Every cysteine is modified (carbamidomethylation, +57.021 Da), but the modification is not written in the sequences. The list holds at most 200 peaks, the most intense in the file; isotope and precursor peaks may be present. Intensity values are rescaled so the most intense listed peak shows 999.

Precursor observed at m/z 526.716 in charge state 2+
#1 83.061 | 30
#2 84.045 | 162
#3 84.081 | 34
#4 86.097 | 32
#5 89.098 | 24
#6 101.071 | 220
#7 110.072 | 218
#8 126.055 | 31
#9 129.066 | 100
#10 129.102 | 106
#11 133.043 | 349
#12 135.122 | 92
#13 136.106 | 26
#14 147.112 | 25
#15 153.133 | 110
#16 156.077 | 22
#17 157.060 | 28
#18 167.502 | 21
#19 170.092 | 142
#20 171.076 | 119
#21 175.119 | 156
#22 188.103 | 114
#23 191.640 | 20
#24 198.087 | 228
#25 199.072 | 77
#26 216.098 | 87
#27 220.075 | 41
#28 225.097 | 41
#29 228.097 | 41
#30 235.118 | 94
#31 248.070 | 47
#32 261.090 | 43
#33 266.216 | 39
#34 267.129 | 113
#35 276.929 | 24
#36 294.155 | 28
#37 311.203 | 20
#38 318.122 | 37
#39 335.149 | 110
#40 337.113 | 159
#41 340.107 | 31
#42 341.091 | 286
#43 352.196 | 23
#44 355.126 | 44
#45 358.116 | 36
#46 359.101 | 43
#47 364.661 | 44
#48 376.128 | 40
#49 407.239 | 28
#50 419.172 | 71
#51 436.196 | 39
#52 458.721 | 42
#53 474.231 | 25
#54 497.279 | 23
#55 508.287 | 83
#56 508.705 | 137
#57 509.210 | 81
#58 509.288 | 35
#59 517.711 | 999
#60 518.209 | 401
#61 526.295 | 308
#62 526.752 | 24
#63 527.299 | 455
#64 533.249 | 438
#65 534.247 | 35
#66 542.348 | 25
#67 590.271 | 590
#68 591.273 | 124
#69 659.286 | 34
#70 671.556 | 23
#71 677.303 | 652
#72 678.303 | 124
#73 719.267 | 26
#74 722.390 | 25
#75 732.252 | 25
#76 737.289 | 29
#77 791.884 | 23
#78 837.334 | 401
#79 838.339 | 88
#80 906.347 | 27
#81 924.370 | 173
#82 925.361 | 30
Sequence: QSCSGPTCR
Confidence in the match: 99%
Modified residues: only the fixed ones
Intensity explained: 63%
Protein: N-acetylglucosamine-6-sulfatase (GNS, P15586)
Measured neutral mass: 1051.417 Da
Labelled peaks:
517.711 p-H2O(2+)
677.303 y6
590.271 y5
533.249 y4
518.209 p-H2O(2+)+i
837.334 y7
133.043 imm C(cam)
198.087 b2-H2O
101.071 a1
924.370 y8
84.045 imm Q-NH3
175.119 y1
678.303 y6+i
591.273 y5+i
188.103 a2
267.129 y4(2+)
335.149 y2
838.339 y7+i
216.098 b2
199.072 b2-NH3
419.172 y7(2+)
248.070 SC internal
359.101 b3-NH3
220.075 SC-CO internal
376.128 b3
436.196 y3
318.122 y2-NH3
358.116 b3-H2O
659.286 y6-H2O
906.347 y8-H2O

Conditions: Species of origin: Homo sapiens. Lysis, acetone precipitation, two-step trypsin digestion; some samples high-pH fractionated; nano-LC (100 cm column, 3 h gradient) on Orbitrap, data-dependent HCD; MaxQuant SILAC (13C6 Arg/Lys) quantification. The spectra were recorded with HCD fragmentation.